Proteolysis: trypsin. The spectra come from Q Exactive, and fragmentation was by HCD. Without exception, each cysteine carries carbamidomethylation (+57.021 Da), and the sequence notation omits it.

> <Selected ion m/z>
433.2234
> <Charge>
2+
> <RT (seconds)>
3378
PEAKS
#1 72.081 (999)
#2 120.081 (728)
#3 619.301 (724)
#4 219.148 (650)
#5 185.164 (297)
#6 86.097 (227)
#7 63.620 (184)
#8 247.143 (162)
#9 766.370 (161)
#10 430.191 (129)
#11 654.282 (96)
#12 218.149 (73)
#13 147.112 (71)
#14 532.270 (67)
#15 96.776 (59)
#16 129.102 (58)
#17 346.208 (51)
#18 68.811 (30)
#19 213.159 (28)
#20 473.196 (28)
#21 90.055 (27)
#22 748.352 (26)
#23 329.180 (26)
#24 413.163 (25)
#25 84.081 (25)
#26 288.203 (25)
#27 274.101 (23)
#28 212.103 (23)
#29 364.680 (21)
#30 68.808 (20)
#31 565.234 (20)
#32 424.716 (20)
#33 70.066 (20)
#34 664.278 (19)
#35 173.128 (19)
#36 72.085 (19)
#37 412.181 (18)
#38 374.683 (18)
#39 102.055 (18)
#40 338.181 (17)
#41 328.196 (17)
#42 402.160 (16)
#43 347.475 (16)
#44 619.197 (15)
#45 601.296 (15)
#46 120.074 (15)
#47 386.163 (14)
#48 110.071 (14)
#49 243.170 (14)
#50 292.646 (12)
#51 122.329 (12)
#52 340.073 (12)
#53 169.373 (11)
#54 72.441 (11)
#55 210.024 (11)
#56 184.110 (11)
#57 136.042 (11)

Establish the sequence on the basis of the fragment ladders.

Neutral mass 864.432 Da (precursor m/z 433.2234, 2+).

With water plus a proton (19.018) as the starting point, the y ladder from the C-terminus reads:
y1 147.112: +128.094 = K
y2 218.149: +71.037 = A
y3 346.208: +128.059 = Q
y? 532.270: +186.062 = a gap that fits W, or A + D, or E + G (order open)
y? 619.301: +87.031 = S
y? 766.370: +147.069 = F
End of the y ladder to MH+: 99.07 = V

That gives VFS[gap 186.062]QAK; these steps do not settle the rest.

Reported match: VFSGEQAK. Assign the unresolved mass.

Gap 186.062 -> GE (186.064)
Calculated mass 864.434 Da; observed 864.432 Da.

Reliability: 99%
Ion assignments: Imm-V = 72.081, Imm-F = 120.081, y6 = 619.301, a2 = 219.148, b2 = 247.143, y7 = 766.370, y2 = 218.149, y1 = 147.112, y5 = 532.270, y1-H2O = 129.102, y3 = 346.208, y7-H2O = 748.352, y3-NH3 = 329.180, Imm-K-NH3 = 84.081, SGE internal = 274.101, y7-H2O^2 = 374.683, Imm-E = 102.055, y3-H2O = 328.196, SGEQ internal = 402.160, y6-H2O = 601.296, GEQA internal = 386.163